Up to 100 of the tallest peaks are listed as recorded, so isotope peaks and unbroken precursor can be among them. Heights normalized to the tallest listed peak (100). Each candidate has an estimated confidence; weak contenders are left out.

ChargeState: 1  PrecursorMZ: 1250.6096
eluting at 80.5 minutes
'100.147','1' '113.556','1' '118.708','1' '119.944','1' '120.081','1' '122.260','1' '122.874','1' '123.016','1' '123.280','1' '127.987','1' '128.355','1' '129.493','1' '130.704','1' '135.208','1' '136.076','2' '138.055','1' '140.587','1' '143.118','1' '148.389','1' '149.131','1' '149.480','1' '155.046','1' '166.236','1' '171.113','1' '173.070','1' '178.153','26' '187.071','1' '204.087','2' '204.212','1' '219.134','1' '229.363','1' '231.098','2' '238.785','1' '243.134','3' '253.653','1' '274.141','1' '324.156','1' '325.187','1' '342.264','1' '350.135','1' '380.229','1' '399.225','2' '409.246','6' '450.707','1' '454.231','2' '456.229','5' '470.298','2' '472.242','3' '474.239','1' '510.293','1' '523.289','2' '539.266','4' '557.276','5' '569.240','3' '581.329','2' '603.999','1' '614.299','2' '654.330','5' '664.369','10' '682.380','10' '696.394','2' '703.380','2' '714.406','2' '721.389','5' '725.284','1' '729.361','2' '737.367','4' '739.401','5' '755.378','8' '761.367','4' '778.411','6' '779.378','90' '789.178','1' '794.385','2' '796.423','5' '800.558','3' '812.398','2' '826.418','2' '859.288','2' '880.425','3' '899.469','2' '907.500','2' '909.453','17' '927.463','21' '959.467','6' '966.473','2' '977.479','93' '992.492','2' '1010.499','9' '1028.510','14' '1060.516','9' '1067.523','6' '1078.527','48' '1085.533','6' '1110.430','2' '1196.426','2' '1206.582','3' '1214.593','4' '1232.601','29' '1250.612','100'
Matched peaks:
| m/z | ion |
|---|---|
| 324.16 | y3 |
| 569.24 | y6 |
| 779.38 | y8 |
| 880.43 | y9 |
| 977.48 | y10 |
| 1078.53 | y11 |
| 274.14 | b3 |
| 472.24 | b5 |
| 682.38 | b7 |
| 739.40 | b8 |
| 796.42 | b9 |
| 927.46 | b10 |
| 1028.51 | b11 |
| 1085.53 | b12 |
| 761.37 | y8-H2O |
| 959.47 | y10-H2O |
| 1060.52 | y11-H2O |
| 664.37 | b7-H2O |
| 721.39 | b8-H2O |
| 778.41 | b9-H2O |
| 909.45 | b10-H2O |
| 1010.50 | b11-H2O |
| 1067.52 | b12-H2O |
| 899.47 | a10 |
| 1232.60 | prec-H2O |
| 1250.61 | prec |
| 143.12 | int LG-CO |
| 171.11 | int LG |
| 325.19 | int PLGG |
| 409.25 | int PTPL |
| 456.23 | int PLGGM |
| 523.29 | int PTPLGG |
| 557.28 | int PLGGMT |
| 120.08 | imm. F |
Best hit: TATPTPLGGMTGF, probability 0.99
PTMs: none; Precursor mass error: +0.8 ppm; Matched intensity: 80%; Bonds covered: 10 of 12; Source protein: Splicing factor 3B subunit 1 (SF3B1, O75533); Stretches of unproven order: T1-A2, P6-L7

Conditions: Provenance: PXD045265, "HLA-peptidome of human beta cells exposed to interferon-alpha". Biological source: Homo sapiens. Recorded for this sample: strain: ECN90 beta-cell line; material: pancreatic beta cells; treatment: interferon-alpha; fraction: odd HPLC fractions pool. Digestion protocol: none (no protease). The experiment used Q Exactive HF as its mass spectrometer.